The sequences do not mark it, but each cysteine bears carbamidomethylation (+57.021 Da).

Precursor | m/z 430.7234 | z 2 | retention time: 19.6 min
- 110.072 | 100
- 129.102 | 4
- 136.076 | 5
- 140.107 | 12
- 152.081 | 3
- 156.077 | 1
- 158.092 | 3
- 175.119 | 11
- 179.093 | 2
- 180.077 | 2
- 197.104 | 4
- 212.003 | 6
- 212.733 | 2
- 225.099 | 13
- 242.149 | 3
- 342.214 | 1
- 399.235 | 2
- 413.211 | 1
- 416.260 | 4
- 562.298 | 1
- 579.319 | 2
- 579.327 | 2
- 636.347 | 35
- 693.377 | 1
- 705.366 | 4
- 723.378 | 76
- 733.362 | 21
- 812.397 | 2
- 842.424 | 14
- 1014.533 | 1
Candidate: HSGYGK(+56.03)R
Confidence: 0.90
Competing matches: -
Modifications: propionylation on K6
Elemental formula: C37H57N13O11
Monoisotopic mass: 859.4300 Da
Mass error: +2.6 ppm
Intensity explained: 78%
From protein: Large ribosomal subunit protein eL19A (RPL19A, P0CX82)
Organism: Saccharomyces cerevisiae
Matched peaks: 110.072 is H immonium; 136.076 is Y immonium; 158.092 is y1-NH3; 175.119 is y1; 197.104 is a2; 225.099 is b2; 242.149 is int GK(+56.03); 342.214 is y2-NH3; 399.235 is y3-NH3; 416.260 is y3; 562.298 is y4-NH3; 579.327 is y4; 636.347 is y5; 705.366 is y6-H2O; 723.378 is y6

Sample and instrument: This one is from Saccharomyces cerevisiae. The study develops a filter-aided sample preparation method using acidified ethanol to extract histones from yeast and mammalian cells, aiming to preserve histone integrity and prevent H3 N-terminal clipping. Histone modifications are then profiled by LC-MS/MS, including in fungal clinical isolates available in small amounts. Proteins were digested with trypsin. Which instrument? Q Exactive HF.